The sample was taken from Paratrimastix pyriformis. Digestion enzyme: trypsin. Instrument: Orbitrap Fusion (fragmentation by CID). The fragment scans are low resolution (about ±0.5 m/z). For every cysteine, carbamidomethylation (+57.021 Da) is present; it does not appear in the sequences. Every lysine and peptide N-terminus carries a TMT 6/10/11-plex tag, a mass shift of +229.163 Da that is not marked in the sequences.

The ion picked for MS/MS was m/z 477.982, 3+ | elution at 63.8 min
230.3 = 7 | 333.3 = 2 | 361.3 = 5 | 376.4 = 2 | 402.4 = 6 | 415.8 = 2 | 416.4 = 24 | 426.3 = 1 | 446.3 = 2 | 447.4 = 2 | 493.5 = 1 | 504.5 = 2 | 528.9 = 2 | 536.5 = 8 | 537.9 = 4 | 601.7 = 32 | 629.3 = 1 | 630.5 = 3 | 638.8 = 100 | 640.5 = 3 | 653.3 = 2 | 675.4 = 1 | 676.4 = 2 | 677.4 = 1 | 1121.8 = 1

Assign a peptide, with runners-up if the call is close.
MLKPGAK
Assignment confidence: 99%
Close rivals: n/a

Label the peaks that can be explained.
361.3 b1, 376.4 y1, 416.4 b3^2, 446.3 a2, 447.4 y2, 536.5 y6^2, 601.7 y4

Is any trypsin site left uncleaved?
No missed cleavages.

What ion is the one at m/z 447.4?
Identity of m/z 447.4: y2 - the last 2 residues (AK), charge 1+.